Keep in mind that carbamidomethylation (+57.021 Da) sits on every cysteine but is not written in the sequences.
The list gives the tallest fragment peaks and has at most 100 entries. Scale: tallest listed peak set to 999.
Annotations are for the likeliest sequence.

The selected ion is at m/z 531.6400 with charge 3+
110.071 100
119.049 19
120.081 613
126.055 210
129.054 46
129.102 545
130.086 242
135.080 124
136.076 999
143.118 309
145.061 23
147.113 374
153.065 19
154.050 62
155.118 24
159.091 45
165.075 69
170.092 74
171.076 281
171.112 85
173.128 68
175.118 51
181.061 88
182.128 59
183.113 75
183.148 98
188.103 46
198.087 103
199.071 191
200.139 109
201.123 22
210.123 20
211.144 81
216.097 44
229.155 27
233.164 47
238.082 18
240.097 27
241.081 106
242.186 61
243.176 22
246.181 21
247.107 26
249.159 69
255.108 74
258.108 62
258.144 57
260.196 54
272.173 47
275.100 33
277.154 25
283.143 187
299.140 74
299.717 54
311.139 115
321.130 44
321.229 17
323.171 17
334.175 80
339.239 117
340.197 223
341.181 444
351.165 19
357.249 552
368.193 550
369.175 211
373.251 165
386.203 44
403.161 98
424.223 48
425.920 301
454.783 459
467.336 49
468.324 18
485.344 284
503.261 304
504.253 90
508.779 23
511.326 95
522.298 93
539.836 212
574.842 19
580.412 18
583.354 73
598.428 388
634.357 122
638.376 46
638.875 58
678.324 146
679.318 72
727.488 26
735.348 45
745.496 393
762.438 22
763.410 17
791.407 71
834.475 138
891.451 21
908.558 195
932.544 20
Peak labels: 147.11 y1; 260.20 y2; 357.25 y3; 485.34 y4; 243.18 y4^2; 598.43 y5; 299.72 y5^2; 745.50 y6; 373.25 y6^2; 908.56 y7; 454.78 y7^2; 511.33 y8^2; 539.84 y9^2; 583.35 y10^2; 129.10 y1-18; 130.09 y1-17; 242.19 y2-18; 339.24 y3-18; 467.34 y4-18; 574.84 y10-17^2; 638.38 y11-18^2; 283.14 b3-17; 334.18 b7-18^2; 272.17 a3; 143.12 internal GL-28; 145.06 internal SG; 171.11 internal GL; 183.15 internal PL-28; 188.10 internal QS-28; 198.09 internal QS-18; 200.14 internal AK; 211.14 internal PL; 216.10 internal QS; 249.16 internal LY-28; 258.14 internal SGL; 277.15 internal LY; 311.14 internal YF; 386.20 internal QSGL; 424.22 internal LYF; 120.08 immonium F; 136.08 immonium Y; 638.88 y11-18^2 13C
Top hit: [+43.0058]-GAKQSGLYFIKPLK [strong]
Modifications: carbamylation on the N-terminus
Mass error: -6.5 ppm
Explained intensity: 59%
Bonds covered: 10 of 13
Protein: Fibrinogen gamma chain (FGG, P02679)
Protein positions: 186-199
Protein's organism: Homo sapiens
Neutral mass: 1591.898 Da

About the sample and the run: Taxonomy: Homo sapiens. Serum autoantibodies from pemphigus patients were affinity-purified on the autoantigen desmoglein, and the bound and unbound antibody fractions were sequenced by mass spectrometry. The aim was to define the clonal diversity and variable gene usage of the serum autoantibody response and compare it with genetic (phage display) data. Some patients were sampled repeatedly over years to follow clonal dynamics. Sample conditions: material: serum antibodies; extract: desmoglein affinity column unbound fraction; method: LC-MS/MS, Q Exactive Plus. Proteins were proteolysed with trypsin. Fragmentation = HCD.